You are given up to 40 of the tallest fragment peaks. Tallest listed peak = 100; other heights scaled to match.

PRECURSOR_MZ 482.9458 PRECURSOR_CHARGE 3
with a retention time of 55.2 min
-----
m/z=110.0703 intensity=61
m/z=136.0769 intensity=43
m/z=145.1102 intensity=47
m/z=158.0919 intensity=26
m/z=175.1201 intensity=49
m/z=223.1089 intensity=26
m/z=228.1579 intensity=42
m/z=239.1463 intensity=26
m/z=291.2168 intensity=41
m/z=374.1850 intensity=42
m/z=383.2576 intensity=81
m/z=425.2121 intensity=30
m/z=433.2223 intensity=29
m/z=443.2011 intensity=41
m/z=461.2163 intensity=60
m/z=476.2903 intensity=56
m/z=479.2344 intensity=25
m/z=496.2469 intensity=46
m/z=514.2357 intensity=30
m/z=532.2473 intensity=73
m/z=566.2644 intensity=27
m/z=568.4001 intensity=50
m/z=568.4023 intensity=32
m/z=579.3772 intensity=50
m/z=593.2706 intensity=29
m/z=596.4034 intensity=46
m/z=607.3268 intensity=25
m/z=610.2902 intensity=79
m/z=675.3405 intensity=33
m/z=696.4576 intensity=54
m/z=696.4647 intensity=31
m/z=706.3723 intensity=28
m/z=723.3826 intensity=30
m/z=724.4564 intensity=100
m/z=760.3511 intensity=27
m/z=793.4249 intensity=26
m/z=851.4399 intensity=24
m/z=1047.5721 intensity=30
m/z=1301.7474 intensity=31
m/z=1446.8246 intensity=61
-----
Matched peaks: 175.1201: y1, 425.2121: y3, 496.2469: y4, 610.2902: y5, 723.3826: y6, 851.4399: y7, 1047.5721: y9, 596.4034: b4, 724.4564: b5, 476.2903: b7++, 158.0919: y1-NH3, 479.2344: y4-NH3, 593.2706: y5-NH3, 383.2576: b2-NH3, 579.3772: b4-NH3, 568.4023: a4, 696.4647: a5, 1446.8246: prec, 136.0769: imm. Y, 145.1102: intact tag
Candidate: [+144.1021]-VRPVQLNASYR, probability 99%
Modifications: an iTRAQ 4-plex tag on the N-terminus
Calculated monoisotopic mass: 1445.8225 Da
Mass error: -4.8 ppm
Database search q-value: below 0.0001
Order not shown by the fragments: V1-R2, P3-V4, S9-Y10

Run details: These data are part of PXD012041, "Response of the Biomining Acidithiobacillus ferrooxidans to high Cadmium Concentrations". The material is from Acidithiobacillus ferrooxidans ATCC 53993. The sample: strain: ATCC 53993; material: cells; itraq mix: control (114), adapted to 100 mM CdSO4 (115), 60 min shock in 75 mM CdSO4 (116). Enzyme: trypsin. MS/MS acquired on TripleTOF 5600.